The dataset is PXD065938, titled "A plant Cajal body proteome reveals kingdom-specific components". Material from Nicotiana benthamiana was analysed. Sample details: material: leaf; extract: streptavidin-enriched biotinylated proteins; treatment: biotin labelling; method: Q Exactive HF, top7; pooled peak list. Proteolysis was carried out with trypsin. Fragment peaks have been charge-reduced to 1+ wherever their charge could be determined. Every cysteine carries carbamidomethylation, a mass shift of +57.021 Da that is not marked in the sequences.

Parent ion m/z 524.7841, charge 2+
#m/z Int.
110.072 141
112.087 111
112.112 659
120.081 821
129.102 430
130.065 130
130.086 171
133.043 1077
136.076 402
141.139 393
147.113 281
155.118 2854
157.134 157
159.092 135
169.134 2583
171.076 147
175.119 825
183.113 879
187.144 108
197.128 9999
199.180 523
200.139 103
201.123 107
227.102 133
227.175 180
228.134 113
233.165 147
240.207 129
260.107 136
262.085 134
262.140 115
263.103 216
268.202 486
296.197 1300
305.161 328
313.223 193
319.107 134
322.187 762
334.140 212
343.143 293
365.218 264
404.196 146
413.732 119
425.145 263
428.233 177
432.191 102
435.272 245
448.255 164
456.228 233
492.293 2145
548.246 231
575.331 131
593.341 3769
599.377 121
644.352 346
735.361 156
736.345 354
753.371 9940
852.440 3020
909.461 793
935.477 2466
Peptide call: (+26)-IGVCTGIFR
Chance of being right: 85%
Also possible: another sequence or form, probability 15%
Modified residues: an acetaldehyde adduct on the N-terminus
Calculated monoisotopic mass: 1047.5535 Da
Precursor error: +0.1 ppm
Matched intensity: 76%
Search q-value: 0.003
Order not shown by the fragments: none
Peak annotations: 175.119 = y1 +R; 322.187 = y2 +F; 435.272 = y3 +I; 492.293 = y4 +G; 593.341 = y5 +T; 753.371 = y6 +C; 852.440 = y7 +V; 909.461 = y8 +G; 197.128 = b2 +(+26)-IG; 296.197 = b3 +V; 456.228 = b4 +C; 305.161 = y2-17; 575.331 = y5-18; 735.361 = y6-18; 736.345 = y6-17; 112.112 = a1; 169.134 = a2; 268.202 = a3; 428.233 = a4; 260.107 = int(VC); 262.085 = int(CT); 319.107 = int(CTG); 432.191 = int(CTGI); 112.087 = imm(R-17); 120.081 = imm(F); 133.043 = imm(C(cam))